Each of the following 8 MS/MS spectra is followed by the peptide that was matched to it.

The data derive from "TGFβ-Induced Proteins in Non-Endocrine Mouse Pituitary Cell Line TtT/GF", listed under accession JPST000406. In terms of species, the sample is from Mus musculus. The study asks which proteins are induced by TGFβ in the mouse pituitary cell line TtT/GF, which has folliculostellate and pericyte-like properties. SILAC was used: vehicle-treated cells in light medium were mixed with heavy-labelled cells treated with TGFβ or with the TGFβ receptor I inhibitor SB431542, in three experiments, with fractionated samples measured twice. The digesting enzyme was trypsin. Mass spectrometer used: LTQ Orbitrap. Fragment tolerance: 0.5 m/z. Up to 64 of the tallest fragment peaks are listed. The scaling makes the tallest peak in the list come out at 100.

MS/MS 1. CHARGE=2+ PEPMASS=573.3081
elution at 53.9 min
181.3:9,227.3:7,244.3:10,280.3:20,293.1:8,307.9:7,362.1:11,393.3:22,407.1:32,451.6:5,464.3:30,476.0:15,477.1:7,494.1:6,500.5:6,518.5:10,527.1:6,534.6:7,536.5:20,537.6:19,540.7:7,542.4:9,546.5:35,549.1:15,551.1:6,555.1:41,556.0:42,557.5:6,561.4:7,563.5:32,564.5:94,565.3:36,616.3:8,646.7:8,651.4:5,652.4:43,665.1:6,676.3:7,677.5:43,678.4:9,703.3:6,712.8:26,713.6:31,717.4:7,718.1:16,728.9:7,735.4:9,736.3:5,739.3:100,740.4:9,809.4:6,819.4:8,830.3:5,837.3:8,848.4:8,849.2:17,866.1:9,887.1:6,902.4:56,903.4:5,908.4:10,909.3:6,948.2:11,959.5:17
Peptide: WGYSSTAIVR[Label:13C(6)], confident, 99%
Annotation: 280.3 is y(2) | 393.3 is y(3) | 407.1 is b(3) | 464.3 is y(4) | 476.0 is b(4)-H2O | 494.1 is b(4) | 564.5 is parent-H2O^2 | 565.3 is y(5) | 652.4 is y(6) | 739.3 is y(7) | 740.4 is y(7) isotope | 848.4 is b(8)-H2O | 902.4 is y(8) | 903.4 is y(8) isotope | 959.5 is y(9)

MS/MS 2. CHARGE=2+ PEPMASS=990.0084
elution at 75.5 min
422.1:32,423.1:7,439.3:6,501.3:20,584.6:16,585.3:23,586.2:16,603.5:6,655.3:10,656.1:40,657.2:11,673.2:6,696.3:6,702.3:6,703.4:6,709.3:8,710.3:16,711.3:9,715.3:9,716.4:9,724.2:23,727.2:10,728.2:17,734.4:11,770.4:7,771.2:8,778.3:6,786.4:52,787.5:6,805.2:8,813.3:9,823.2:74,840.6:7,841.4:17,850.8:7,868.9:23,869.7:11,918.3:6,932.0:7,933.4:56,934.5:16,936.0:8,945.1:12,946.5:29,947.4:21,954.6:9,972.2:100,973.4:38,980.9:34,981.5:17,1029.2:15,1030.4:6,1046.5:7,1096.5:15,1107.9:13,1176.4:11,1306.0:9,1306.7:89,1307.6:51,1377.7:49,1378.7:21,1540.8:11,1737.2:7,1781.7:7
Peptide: QNPVYAPLYFPEELHR[Label:13C(6)], confident, 99%
Annotation: 422.1 is b(4)-NH3 | 423.1 is b(4)-NH3 isotope | 439.3 is b(4) | 585.3 is b(5)-NH3 | 655.3 is b(6)-H2O | 656.1 is b(6)-NH3 | 657.2 is b(6)-NH3 isotope | 673.2 is b(6) | 770.4 is b(7) | 771.2 is y(12)^2 | 786.4 is y(6) | 787.5 is y(6) isotope | 868.9 is y(14)^2 | 933.4 is y(7) | 934.5 is y(7) isotope | 980.9 is parent-H2O^2 | 1046.5 is b(9) | 1096.5 is y(8) | 1176.4 is b(10)-NH3 | 1306.7 is y(10) | 1307.6 is y(10) isotope | 1377.7 is y(11) | 1378.7 is y(11) isotope | 1540.8 is y(12) | 1781.7 is b(15)-NH3

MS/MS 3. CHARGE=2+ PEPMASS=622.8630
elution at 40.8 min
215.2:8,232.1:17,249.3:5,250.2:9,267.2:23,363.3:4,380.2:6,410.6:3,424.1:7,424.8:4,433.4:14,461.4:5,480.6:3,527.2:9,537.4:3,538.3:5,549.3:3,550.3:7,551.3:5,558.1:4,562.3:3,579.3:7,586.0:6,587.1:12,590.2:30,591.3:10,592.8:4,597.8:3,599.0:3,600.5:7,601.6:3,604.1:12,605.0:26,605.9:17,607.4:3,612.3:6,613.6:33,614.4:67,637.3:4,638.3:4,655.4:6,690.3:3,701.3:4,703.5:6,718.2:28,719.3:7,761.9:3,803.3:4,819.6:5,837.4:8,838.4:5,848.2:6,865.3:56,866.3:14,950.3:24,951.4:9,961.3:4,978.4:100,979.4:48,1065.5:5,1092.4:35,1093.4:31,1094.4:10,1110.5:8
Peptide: R[Label:13C(6)]QGLEQFINK[Label:13C(6)], confident, 99%
Annotation: 267.2 is y(2) | 380.2 is y(3) | 433.4 is b(7)^2 | 527.2 is y(4) | 590.2 is b(5) | 591.3 is b(5) isotope | 613.6 is parent-H2O^2 | 637.3 is y(5)-H2O | 655.4 is y(5) | 690.3 is a(6) | 701.3 is b(6)-NH3 | 718.2 is b(6) | 719.3 is b(6) isotope | 865.3 is b(7) | 866.3 is b(7) isotope | 978.4 is b(8) | 979.4 is b(8) isotope | 1065.5 is y(9)-NH3 | 1092.4 is b(9)

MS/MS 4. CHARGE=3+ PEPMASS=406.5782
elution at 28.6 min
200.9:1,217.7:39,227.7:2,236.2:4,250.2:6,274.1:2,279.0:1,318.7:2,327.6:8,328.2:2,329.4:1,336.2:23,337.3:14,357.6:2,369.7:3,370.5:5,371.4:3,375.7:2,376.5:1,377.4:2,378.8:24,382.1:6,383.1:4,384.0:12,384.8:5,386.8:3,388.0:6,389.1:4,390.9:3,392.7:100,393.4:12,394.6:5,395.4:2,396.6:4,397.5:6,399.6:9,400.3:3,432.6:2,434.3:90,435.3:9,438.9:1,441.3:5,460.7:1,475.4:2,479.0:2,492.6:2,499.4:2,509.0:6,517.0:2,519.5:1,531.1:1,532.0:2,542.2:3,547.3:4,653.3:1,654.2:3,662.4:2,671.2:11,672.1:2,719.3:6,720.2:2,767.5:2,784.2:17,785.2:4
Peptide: K[Label:13C(6)]GHAVGDIPGVR[Label:13C(6)], confident, 99%
Annotation: 217.7 is y(4)^2 | 327.6 is b(7)-NH3^2 or b(7)-H2O^2 | 336.2 is b(7)^2 | 384.0 is b(8)-H2O^2 or b(8)-NH3^2 | 392.7 is b(8)^2 | 400.3 is b(4) | 434.3 is y(4) | 435.3 is y(4) isotope | 441.3 is b(9)^2 | 499.4 is b(5) | 547.3 is y(5) | 671.2 is b(7) | 672.1 is b(7) isotope | 719.3 is y(7) | 720.2 is y(7) isotope | 784.2 is b(8) | 785.2 is b(8) isotope

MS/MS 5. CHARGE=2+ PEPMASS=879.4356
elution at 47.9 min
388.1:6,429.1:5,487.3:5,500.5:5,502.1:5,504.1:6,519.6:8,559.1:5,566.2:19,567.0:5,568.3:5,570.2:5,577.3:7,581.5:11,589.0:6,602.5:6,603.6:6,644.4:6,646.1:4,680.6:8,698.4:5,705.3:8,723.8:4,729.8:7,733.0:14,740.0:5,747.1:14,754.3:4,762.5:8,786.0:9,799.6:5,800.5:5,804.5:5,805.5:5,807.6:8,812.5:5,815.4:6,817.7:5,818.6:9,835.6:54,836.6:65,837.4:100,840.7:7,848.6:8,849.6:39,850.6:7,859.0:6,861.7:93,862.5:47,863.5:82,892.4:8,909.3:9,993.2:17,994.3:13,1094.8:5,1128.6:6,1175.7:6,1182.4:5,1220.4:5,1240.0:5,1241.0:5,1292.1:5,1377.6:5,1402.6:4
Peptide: SYVVAGSTGSPSVSYYK[Label:13C(6)], confident, 99%
Annotation: 502.1 is b(5)-H2O | 559.1 is b(6)-H2O | 566.2 is y(4) | 567.0 is y(4) isotope | 577.3 is b(6) | 705.3 is y(14)^2 | 747.1 is b(8)-H2O | 754.3 is y(15)^2 | 835.6 is y(16)^2 | 849.6 is y(7) | 850.6 is y(7) isotope | 909.3 is b(10) | 993.2 is y(9) | 994.3 is y(9) isotope | 1220.4 is y(12)-H2O

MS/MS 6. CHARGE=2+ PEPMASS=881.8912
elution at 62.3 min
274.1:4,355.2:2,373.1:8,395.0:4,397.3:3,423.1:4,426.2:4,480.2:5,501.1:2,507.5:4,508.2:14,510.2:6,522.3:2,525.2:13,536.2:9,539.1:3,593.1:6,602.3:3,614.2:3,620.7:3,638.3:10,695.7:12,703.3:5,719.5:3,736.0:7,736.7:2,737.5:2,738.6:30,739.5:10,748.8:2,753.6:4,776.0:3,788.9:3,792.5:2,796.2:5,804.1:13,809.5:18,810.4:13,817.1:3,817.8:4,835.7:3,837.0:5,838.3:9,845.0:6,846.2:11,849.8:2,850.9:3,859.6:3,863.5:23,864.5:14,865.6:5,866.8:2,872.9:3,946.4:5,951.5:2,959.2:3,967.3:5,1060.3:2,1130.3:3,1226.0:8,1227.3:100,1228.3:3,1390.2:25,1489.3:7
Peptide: LC[Carbamidomethyl]VYPYYTTTC[Carbamidomethyl]C[Carbamidomethyl]R[Label:13C(6)], confident, 99%
Annotation: 274.1 is b(2) | 355.2 is b(3)-H2O | 373.1 is b(3) | 501.1 is y(3) | 508.2 is a(4) | 536.2 is b(4) | 614.2 is y(9)^2 | 695.7 is y(10)^2 | 703.3 is y(5) | 796.2 is b(6) | 804.1 is y(6) | 872.9 is parent-H2O^2 | 959.2 is b(7) | 967.3 is y(7) | 1060.3 is b(8) | 1130.3 is y(8) | 1227.3 is y(9) | 1228.3 is y(9) isotope | 1390.2 is y(10)

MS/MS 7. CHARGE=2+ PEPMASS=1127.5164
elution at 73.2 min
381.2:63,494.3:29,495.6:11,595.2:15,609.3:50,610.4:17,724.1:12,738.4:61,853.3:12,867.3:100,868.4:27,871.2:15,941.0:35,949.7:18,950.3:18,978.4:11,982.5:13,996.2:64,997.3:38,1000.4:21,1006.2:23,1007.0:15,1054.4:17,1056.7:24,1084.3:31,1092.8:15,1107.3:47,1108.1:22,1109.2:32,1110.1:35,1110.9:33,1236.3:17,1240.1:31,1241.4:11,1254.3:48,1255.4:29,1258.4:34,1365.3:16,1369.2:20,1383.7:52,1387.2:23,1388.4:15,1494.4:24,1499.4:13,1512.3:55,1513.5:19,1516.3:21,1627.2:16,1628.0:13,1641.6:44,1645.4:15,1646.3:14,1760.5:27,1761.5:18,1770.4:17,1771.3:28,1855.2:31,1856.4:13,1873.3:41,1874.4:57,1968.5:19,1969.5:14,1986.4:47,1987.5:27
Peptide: ELLQEEEEEEEEEDILSR[Label:13C(6)], confident, 99%
Annotation: 381.2 is y(3) | 494.3 is y(4) | 595.2 is b(5)-H2O | 609.3 is y(5) | 610.4 is y(5) isotope | 724.1 is b(6)-H2O | 738.4 is y(6) | 853.3 is b(7)-H2O | 867.3 is y(7) | 868.4 is y(7) isotope | 871.2 is b(7) | 949.7 is y(15)^2 | 978.4 is y(8)-H2O | 996.2 is y(8) | 997.3 is y(8) isotope | 1000.4 is b(8) | 1006.2 is y(16)^2 | 1241.4 is b(10)-NH3 | 1254.3 is y(10) | 1255.4 is y(10) isotope | 1258.4 is b(10) | 1383.7 is y(11) | 1387.2 is b(11) | 1494.4 is y(12)-H2O | 1499.4 is b(12)-NH3 | 1512.3 is y(12) | 1513.5 is y(12) isotope | 1516.3 is b(12) | 1641.6 is y(13) | 1645.4 is b(13) | 1646.3 is b(13) isotope | 1760.5 is b(14) | 1761.5 is b(14) isotope | 1770.4 is y(14)

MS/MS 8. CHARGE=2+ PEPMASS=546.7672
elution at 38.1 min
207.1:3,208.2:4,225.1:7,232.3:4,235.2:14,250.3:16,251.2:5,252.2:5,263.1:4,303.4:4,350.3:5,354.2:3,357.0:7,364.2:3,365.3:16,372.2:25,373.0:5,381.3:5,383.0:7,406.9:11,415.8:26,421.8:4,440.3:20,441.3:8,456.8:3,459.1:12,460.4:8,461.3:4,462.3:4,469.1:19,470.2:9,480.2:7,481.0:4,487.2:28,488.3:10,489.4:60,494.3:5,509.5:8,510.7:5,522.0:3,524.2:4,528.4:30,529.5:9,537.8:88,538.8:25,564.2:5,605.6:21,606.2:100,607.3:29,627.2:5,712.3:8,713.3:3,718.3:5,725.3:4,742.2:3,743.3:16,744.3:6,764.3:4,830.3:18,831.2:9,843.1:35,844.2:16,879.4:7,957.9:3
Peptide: DFSHPQMPK[Label:13C(6)], confident, 99%
Annotation: 250.3 is y(2) | 263.1 is b(2) | 364.2 is y(3)-NH3 | 372.2 is y(6)^2 | 415.8 is y(7)^2 | 459.1 is a(4) | 469.1 is b(4)-H2O | 487.2 is b(4) | 488.3 is b(4) isotope | 489.4 is y(8)^2 | 537.8 is parent-H2O^2 | 606.2 is y(5) | 607.3 is y(5) isotope | 712.3 is b(6) | 713.3 is b(6) isotope | 725.3 is y(6)-H2O | 743.3 is y(6) | 744.3 is y(6) isotope | 830.3 is y(7) | 831.2 is y(7) isotope